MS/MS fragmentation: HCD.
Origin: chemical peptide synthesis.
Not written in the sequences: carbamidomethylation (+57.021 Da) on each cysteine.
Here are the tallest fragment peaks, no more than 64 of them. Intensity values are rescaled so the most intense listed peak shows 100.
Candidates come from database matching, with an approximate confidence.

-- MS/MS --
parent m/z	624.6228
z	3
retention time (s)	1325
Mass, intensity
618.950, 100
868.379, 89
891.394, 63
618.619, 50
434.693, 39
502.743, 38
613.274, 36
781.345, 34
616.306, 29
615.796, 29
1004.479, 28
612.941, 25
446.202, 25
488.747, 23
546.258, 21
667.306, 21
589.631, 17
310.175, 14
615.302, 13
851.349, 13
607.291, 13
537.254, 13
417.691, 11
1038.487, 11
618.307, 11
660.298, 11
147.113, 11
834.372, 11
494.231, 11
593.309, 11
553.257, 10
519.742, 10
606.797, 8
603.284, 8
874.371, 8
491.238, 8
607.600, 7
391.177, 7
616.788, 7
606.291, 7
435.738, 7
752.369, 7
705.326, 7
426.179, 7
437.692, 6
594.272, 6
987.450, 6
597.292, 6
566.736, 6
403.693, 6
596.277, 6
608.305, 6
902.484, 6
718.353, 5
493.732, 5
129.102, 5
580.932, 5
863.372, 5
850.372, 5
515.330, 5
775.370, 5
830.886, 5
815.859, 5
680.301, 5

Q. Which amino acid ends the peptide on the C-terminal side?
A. That is lysine (K).

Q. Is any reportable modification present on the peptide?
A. Nope.

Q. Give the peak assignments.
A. 129.102 [y1-H2O+], 147.113 [y1+], 310.175 [y2+], 391.177 [y6++], 417.691 [b7++], 426.179 [y7-NH3++], 434.693 [y7++], 437.692 [b8-NH3++], 446.202 [b8++], 491.238 [y8++], 493.732 [b9-H2O++], 494.231 [b9-NH3++], 502.743 [b9++], 519.742 [y9++], 537.254 [b10-H2O++], 546.258 [b10++], 553.257 [y4+], 594.272 [b11-H2O++], 603.284 [b11++], 618.619 [p-H2O+++], 618.950 [p-NH3+++], 660.298 [b12++], 667.306 [y5+], 705.326 [b6+], 781.345 [y6+], 830.886 [y14++], 834.372 [b7+], 850.372 [y7-H2O+], 851.349 [y7-NH3+], 863.372 [b15++], 868.379 [y7+], 874.371 [b8-NH3+], 891.394 [b8+], 987.450 [b9-NH3+], 1004.479 [b9+], 1038.487 [y9+]

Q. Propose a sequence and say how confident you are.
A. NPLHNEEGLSNNDQYK
Posterior probability: 99%

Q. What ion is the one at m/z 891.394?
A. The annotation at m/z 891.394 is b8+, which stands for the first 8 residues (NPLHNEEG), charge 1+.

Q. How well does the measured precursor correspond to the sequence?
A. Computed m/z 624.6221, giving +1.1 ppm error.

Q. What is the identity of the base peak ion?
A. m/z 618.950 is p-NH3+++: the whole peptide after loss of ammonia.